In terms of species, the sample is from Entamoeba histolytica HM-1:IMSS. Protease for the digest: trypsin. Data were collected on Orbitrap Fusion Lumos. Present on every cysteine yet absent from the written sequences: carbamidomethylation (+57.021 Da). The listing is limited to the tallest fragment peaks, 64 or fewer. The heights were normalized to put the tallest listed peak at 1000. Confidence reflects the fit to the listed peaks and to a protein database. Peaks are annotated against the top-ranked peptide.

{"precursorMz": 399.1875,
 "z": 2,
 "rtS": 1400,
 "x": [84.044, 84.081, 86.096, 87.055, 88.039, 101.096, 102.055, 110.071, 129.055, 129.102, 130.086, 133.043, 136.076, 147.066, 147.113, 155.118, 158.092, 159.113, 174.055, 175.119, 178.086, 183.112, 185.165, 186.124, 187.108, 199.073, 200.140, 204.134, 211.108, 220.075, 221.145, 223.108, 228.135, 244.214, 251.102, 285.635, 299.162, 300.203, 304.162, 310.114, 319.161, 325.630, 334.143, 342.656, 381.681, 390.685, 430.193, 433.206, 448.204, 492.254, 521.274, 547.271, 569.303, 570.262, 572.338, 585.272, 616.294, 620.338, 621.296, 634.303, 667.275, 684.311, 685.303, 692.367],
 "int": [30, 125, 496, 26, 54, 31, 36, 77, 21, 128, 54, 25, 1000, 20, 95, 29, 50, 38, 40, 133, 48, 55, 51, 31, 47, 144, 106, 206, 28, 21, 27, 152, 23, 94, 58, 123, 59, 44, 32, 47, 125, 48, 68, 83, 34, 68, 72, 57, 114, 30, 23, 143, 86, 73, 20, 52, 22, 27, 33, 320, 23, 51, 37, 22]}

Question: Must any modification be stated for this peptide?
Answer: No, nothing to report.

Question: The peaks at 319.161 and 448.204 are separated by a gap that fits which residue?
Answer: The two peaks differ by 129.043; this matches glutamate (E), residue mass 129.043.

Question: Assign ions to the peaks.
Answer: y1 = 147.113, y2 = 204.134, y3 = 319.161, y4 = 448.204, y5 = 547.271, y6 = 634.303, b2 = 251.102, y1-H2O = 129.102, y1-NH3 = 130.086, y2-H2O = 186.124, y2-NH3 = 187.108, y4-H2O = 430.193, y6-H2O = 616.294, a2 = 223.108, immonium E-H2O = 84.044, immonium K-NH3 = 84.081, immonium D = 88.039, immonium E = 102.055, immonium Y = 136.076

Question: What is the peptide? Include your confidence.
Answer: {"YSVEDGK": "99%"}

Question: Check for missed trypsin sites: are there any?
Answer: None were missed.

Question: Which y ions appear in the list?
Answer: y1, y2, y3, y4, y5 and y6.

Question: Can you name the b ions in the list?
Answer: b2.

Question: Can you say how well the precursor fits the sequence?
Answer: Theory gives m/z 399.1874; the error is then +0.2 ppm.